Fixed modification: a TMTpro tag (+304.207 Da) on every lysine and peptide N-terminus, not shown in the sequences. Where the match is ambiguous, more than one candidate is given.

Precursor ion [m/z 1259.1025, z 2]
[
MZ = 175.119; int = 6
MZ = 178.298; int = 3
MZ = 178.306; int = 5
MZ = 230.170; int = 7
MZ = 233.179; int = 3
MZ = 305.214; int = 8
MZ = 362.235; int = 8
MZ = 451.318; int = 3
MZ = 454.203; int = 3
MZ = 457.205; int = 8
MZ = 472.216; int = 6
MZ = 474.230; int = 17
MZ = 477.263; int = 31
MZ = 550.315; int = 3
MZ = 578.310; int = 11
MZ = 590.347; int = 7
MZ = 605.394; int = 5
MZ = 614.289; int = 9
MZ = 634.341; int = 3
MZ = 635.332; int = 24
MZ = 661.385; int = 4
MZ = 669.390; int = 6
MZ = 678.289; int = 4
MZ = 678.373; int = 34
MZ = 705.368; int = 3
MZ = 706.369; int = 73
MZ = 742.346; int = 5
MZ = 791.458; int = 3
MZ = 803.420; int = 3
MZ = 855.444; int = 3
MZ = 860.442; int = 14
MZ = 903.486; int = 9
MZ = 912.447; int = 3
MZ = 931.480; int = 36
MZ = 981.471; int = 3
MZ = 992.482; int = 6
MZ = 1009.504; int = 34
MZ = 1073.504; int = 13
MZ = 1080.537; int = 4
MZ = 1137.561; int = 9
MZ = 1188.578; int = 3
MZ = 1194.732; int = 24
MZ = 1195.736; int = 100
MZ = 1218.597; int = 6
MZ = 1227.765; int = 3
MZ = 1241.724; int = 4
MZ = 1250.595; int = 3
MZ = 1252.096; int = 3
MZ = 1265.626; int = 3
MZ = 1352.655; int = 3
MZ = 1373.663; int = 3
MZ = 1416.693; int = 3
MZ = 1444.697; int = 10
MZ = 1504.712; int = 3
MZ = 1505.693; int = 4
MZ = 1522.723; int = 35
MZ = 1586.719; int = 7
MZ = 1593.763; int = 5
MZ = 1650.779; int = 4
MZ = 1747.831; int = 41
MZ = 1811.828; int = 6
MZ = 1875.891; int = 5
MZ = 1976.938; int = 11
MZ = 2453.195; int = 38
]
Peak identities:
mz,ion
175.119,y1
305.214,whole tag
362.235,b1
457.205,y4-NH3
474.230,y4
477.263,b2
550.315,a3
578.310,b3
614.289,y6-CH4SO
635.332,b4
678.289,y6
678.373,a5
706.369,b5
742.346,y7-CH4SO
803.420,b6
860.442,b7
903.486,a8
912.447,y9-CH4SO
931.480,b8
1009.504,y10-CH4SO
1073.504,y10
1080.537,y11-CH4SO
1137.561,y12-CH4SO
1188.578,b11
1250.595,prec-NH3++
1265.626,y13-CH4SO
1352.655,y14-CH4SO
1373.663,b13
1444.697,b14
1522.723,y16-CH4SO
1586.719,y16
1593.763,y17-CH4SO
1650.779,y18-CH4SO
1747.831,y19-CH4SO
1811.828,y19
1875.891,y21-CH4SO
1976.938,y22-CH4SO
Match: GDTGAPGAP[Oxidation]GSQGAPGLQGM[Oxidation]P[Oxidation]GER (toss-up) or GDTGAPGAP[Oxidation]GSQGAP[Oxidation]GLQGMP[Oxidation]GER (long shot)
Too few site-determining ions to place the modification firmly.
Observed mass: 2516.190 Da

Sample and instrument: The sample was taken from Mus musculus. Sample conditions: strain: C57BL/6J; genotype: wild type; mixed in run: ages 6, 15, 24 and 30 months. Digestion: trypsin. Recorded on Orbitrap Fusion Lumos.